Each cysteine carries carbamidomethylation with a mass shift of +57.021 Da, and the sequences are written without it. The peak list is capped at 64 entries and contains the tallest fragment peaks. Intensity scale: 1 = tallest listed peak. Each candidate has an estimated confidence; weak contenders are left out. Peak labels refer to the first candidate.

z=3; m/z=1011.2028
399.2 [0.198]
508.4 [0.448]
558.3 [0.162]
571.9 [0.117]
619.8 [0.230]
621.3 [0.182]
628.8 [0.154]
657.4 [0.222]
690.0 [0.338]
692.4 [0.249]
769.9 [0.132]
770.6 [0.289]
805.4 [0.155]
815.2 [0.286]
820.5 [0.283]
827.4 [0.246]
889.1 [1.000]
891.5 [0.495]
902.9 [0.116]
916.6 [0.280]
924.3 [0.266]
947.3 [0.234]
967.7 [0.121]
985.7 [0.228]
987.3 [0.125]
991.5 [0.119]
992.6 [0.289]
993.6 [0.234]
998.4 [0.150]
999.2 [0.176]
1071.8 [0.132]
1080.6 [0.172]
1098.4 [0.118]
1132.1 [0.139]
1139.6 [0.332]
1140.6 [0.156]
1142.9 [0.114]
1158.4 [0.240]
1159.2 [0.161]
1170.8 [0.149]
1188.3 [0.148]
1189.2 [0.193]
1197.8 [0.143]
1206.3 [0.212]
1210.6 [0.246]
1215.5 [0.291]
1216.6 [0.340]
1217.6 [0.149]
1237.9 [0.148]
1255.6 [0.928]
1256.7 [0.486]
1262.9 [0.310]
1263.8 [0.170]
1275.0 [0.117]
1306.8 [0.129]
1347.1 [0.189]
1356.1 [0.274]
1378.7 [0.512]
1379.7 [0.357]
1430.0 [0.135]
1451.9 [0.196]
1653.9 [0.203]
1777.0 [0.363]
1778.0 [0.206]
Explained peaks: y4 (508.4), y5 (621.3), y6 (692.4), y7 (820.5), y8 (891.5), y9 (992.6), y10 (1139.6), y11 (1210.6), y13 (1378.7), y13++ (690.0), y17 (1777.0), y17++ (889.1), y24++ (1132.1), y25++ (1188.3), y26++ (1237.9), b5 (558.3), b6 (657.4), b11 (998.4), b13++ (571.9), b14 (1255.6), b14++ (628.8), b16 (1451.9), b17++ (769.9), b18 (1653.9), b21++ (947.3), b25++ (1170.8), b26++ (1206.3), b27++ (1262.9), b29++ (1356.1), b8 or b18++ (827.4), y9 iso1 (993.6), y10 iso1 (1140.6), b14 iso1 (1256.7), y13 iso1 (1379.7), y17 iso1 (1778.0)
Proposed sequence: RSNTVVLGGGGSGLPVSDPAAFTAQALSVFR
Estimated confidence: 0.99
Elemental formula: C133H215N39O42
Calculated monoisotopic mass: 3030.5887 Da
Intensity explained: 66%
Protein: Stomatin-like protein, putative (Tb05.29K2.700, Q57VW1)
Species: Trypanosoma brucei
Residues whose order the peaks leave open: R1-V5, S12-G13, P15-V16, P19-A20, S28-V29, F30-R31

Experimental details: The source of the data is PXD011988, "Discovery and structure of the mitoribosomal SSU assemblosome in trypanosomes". The biological source of the sample is Trypanosoma brucei brucei TREU927. Experimental condition: strain: TREU927; material: affinity-purified mitoribosomal small subunit assembly intermediate. Protein cleavage by trypsin. Measurements were performed with LTQ Orbitrap Elite as the instrument. Fragment tolerance: 0.5 m/z.